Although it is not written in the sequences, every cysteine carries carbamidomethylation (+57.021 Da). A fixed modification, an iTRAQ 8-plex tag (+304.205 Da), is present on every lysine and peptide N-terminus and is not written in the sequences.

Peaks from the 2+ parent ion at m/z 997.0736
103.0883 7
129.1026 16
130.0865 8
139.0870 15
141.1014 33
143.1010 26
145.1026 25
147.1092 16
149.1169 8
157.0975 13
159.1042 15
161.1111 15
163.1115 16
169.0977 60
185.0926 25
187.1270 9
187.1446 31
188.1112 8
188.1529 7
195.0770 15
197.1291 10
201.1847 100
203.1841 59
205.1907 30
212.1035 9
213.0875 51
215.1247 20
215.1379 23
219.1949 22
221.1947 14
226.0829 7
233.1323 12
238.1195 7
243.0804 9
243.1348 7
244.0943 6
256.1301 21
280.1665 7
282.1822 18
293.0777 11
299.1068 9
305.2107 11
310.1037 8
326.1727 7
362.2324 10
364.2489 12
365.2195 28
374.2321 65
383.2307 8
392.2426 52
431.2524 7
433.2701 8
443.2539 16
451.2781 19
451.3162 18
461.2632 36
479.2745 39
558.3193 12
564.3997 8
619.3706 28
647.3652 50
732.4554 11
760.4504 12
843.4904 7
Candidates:
- SSPAITLENPDIK - confident
PTMs: only the fixed ones; Theoretical neutral mass: 1992.1353 Da; Share of listed intensity explained: 29%; Cleavages seen: 6 of 12; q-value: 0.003; Protein: NADH-cytochrome b5 reductase 3 (Cyb5r3, P20070); Position in protein: 30-42; Measured neutral mass: 1992.133 Da; Residues whose order the peaks leave open: P3-A4, T6-D11
Matched peaks: 451.32 y1; 564.40 y2; 392.24 b1; 479.27 b2; 647.37 b4; 760.45 b5; 461.26 b2-H2O; 558.32 b3-H2O; 843.49 b6-H2O; 364.25 a1; 451.28 a2; 619.37 a4; 732.46 a5; 238.12 int(SPA-H2O); 256.13 int(SPA); 282.18 int(PAI); 326.17 int(PDI); 383.23 int(PAIT); 305.21 tag ion

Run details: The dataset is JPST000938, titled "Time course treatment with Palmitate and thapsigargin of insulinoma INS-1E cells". Sampled organism(s): Rattus rattus. Recorded for this sample: material: INS-1E insulinoma cells; strain: INS-1E. The protein sample was treated with trypsin for digestion. Data were collected with HCD fragmentation on LTQ Orbitrap Velos.